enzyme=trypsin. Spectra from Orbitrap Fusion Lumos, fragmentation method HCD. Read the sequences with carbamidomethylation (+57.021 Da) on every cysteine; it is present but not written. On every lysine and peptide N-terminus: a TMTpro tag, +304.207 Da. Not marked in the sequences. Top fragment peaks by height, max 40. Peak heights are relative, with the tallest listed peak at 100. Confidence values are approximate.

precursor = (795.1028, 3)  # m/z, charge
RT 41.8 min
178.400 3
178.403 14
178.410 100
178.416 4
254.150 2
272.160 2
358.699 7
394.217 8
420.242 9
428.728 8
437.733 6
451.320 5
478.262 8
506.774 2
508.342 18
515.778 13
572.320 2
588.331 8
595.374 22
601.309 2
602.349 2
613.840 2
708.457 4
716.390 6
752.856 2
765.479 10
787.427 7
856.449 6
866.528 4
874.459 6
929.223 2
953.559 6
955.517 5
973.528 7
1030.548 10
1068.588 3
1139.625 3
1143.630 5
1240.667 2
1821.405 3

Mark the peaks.
y1+ +K	451.320
y2+ +G	508.342
y3+ +S	595.374
y4+ +L	708.457
y5+ +G	765.479
y6+ +T	866.528
y7+ +S	953.559
y8+ +D	1068.588
y9+ +A	1139.625
y10+ +T	1240.667
b1+ +D	420.242
b3+ +PA	588.331
b4+ +Q	716.390
b5+ +A	787.427
b6+ +S	874.459
b7+ +V	973.528
b8+ +G	1030.548
b9+ +L	1143.630
b6-H2O+	856.449
b7-H2O+	955.517
GLT-H2O internal	254.150
GLT internal	272.160

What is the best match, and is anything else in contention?
DPAQASVGLTADSTGLSGK
Confidence: 99%

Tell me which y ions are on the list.
y1, y2, y3, y4, y5, y6, y7, y8, y9 and y10.

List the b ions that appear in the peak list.
b1, b3, b4, b5, b6, b7, b8 and b9.